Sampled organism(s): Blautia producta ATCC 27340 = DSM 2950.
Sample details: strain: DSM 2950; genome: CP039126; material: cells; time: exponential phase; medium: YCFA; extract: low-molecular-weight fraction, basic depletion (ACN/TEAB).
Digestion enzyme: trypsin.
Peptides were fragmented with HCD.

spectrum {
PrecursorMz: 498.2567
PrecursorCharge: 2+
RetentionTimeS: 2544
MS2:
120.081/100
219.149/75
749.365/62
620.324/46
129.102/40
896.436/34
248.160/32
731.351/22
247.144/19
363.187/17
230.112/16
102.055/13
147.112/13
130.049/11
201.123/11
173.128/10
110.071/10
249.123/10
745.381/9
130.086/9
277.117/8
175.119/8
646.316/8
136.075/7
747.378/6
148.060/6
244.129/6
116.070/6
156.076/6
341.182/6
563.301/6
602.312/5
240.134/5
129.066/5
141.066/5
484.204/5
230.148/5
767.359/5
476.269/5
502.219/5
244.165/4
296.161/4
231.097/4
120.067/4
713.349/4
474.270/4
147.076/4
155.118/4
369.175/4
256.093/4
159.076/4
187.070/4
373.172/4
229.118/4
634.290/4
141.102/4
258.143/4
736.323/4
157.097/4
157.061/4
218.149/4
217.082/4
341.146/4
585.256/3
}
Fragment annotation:
102.055,imm E
120.081,imm F
129.102,y1-H2O
130.086,y1-NH3
147.112,y1
159.076,int(EG-CO)
173.128,int(SI-CO)
187.070,int(EG)
201.123,int(SI)
217.082,int(DT)
219.149,a2
229.118,int(ID)
230.148,y2-H2O
240.134,int(GSI-H2O)
247.144,b2
248.160,y2
249.123,int(FE-CO)
258.143,int(GSI)
277.117,int(FE)
363.187,y3
373.172,int(GSID)
476.269,y4
563.301,y5
602.312,y6-H2O
620.324,y6
731.351,y7-H2O
749.365,y7
896.436,y8
Candidate sequences:
- VFEGSIDTK [99%]
Elemental formula: C44H70N10O16; Calculated mass: 994.4971 Da; Precursor mass error: +1.7 ppm; Intensity explained: 74%; Species: Blautia producta; Neutral mass: 994.499 Da